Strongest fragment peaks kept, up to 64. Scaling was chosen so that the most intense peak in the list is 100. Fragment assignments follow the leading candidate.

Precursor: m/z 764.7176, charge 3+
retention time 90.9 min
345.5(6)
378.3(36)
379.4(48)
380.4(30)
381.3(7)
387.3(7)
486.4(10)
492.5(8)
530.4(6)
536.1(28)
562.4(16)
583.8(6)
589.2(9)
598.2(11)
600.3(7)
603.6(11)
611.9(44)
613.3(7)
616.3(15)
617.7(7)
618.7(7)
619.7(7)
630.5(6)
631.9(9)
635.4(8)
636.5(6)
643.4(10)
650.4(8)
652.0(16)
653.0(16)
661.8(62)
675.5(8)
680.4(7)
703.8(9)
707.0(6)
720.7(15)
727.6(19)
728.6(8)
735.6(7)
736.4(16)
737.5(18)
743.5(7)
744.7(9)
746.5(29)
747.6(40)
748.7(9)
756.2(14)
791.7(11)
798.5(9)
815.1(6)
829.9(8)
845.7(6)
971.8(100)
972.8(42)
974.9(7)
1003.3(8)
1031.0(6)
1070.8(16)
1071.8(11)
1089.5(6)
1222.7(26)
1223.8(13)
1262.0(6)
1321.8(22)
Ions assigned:
630.5  y5
727.6  y6 +P
971.8  y8 +PF
486.4  y8++
1070.8  y9 +V
747.6  y14++
798.5  b7
562.4  b11++
1222.7  b12 +V
611.9  b12++
1321.8  b13 +V
661.8  b13++
1003.3  b19++
536.1  y9++ or b5
728.6  y6 13C
972.8  y8 13C
1071.8  y9 13C
1223.8  b12 13C
Likeliest peptide: HPEATFDPGNGVVPFPNDLLR, probability 90%
Calculated monoisotopic mass: 2291.1335 Da
Precursor error: -1.1 ppm
Bond coverage: 7 of 20
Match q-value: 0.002
Taxon: Myxococcus xanthus
Observed mass: 2291.131 Da
Peptide ends: one end was not made by the enzyme
Order not fixed by the main ion series: H1-D7, P8-G11, P14-F15, N17-L19, L20-R21

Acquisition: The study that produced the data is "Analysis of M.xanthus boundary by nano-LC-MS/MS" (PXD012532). Organism of origin: Myxococcus xanthus DK 1622. Proteomics of Myxococcus xanthus colony boundaries formed between wild-type DK1622 and the incompatible immunity mutant ΔMXAN_0049 on agar plates. Cells from the boundary zone are compared with cells from non-boundary interaction zones (DK1622 against DK1622 and ΔMXAN_0049 against ΔMXAN_0049), with three biological replicates each. Sample conditions: strain: DK1622; material: colony cells from interaction zone; medium: CTT agar (1.5%); pairing: wild type with wild type (non-boundary); genotype: wild type. Digestion of the proteins employed trypsin. Measured on LTQ Orbitrap Velos (CID). Low-resolution MS/MS; allow 0.5 m/z on fragment masses.